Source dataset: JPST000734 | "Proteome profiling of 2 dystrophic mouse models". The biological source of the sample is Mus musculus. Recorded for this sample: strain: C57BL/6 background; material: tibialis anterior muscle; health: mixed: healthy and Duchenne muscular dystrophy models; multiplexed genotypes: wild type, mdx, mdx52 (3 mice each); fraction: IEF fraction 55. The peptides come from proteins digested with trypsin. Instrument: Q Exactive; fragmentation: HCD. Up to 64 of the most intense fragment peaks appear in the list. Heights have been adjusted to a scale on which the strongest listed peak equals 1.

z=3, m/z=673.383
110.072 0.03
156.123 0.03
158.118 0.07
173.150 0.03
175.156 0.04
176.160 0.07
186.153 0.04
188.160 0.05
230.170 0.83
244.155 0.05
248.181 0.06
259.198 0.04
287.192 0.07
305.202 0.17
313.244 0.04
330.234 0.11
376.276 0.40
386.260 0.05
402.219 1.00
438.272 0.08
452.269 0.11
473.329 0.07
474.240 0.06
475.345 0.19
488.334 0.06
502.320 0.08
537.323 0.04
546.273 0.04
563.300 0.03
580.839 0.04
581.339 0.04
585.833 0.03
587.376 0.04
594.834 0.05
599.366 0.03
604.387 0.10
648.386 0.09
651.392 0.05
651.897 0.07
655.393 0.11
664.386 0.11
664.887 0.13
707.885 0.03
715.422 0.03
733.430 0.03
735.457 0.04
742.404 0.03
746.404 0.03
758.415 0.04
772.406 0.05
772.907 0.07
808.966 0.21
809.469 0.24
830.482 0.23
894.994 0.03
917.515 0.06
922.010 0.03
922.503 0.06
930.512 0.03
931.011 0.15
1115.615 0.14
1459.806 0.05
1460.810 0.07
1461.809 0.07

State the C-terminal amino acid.
The residue is lysine (K).

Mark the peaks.
y1 +K[TMT6plex] = 376.276, y2 +V = 475.345, y3 +E = 604.387, y4 +E = 733.430, y5 +P = 830.482, y6 +S = 917.515, y8 +PT = 1115.615, y11 2+ +GSK[TMT6plex] = 808.966, b1 +[TMT6plex]-G = 287.192, b2 +N[Deamidated] = 402.219, b4 +GS = 546.273, b5 2+ +K[TMT6plex] = 452.269, b8 2+ +PTS = 594.834, b10 2+ +PE = 707.885, b11 2+ +E = 772.406, y4-H2O = 715.422, b8-H2O 2+ = 585.833, a1 = 259.198, GSK[TMT6plex] internal = 502.320, intact tag = 230.170, b11 2+ isotope = 772.907, y11 2+ isotope = 809.469

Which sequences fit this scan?
[TMT6plex]-GN[Deamidated]GSK[TMT6plex]PTSPEEVK[TMT6plex]
P(correct): 0.99

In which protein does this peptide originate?
Collagen alpha-1(XIV) chain (Col14a1, Q80X19), residues 137 to 149.

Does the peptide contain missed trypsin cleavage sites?
No.

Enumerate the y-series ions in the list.
y1, y2, y3, y4, y5, y6, y8 and y11.